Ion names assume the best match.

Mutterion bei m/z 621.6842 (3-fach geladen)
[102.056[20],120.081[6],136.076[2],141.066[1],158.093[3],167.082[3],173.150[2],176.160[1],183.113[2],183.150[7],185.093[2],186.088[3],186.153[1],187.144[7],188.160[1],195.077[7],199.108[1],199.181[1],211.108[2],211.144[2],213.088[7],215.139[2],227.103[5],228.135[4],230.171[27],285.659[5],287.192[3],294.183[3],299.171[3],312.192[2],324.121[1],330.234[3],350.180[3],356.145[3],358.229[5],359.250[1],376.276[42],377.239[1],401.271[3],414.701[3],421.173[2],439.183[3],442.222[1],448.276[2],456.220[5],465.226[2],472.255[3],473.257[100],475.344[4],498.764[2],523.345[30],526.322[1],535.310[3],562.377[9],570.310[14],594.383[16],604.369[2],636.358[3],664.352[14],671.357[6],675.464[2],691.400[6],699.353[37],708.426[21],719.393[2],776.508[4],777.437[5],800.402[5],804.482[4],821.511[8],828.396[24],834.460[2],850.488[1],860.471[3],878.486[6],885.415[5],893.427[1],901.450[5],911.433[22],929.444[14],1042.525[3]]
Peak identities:
376.276,y1
523.345,y2
594.383,y3
708.426,y4
821.511,y5
287.192,b1
358.229,b2
473.257,b3
570.310,b4
699.353,b5
828.396,b6
929.444,b7
1042.525,b8
359.250,y1-NH3
691.400,y4-NH3
804.482,y5-NH3
911.433,b7-H2O
330.234,a2
671.357,a5
800.402,a6
901.450,a7
158.093,int(NA-CO)
185.093,int(DP-CO)
186.088,int(NA)
187.144,int(TI-CO)
199.108,int(PE-CO)
213.088,int(DP)
215.139,int(TI)
227.103,int(PE)
228.135,int(LN)
299.171,int(LNA)
356.145,int(PEE)
102.056,immonium E
120.081,immonium F
230.171,tag ion
Proposed sequence: [+229.1629]-GADPEETILNAFK[+229.1629], confident
Monoisotopic mass: 1862.0191 Da; Mass error: +6.2 ppm; Cleavages seen: 12 of 12; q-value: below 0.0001; Source protein: Myosin regulatory light chain 2, ventricular/cardiac muscle isoform (Myl2, P51667); Protein's organism: Mus musculus; Measured neutral mass: 1862.031 Da
Looks chimeric with: [+229.1629]-FASEITPITISVK[+229.1629] [z=3] - b2 448.276, y2 475.344, b3 535.310, y3 562.377, b4 664.352, y4 675.464, y5 776.508, b5 777.437, b6 878.486

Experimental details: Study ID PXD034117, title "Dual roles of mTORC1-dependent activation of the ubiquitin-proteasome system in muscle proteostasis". Organism: Mus musculus. Proteolysis was carried out with trypsin. MS/MS acquired on Q Exactive HF.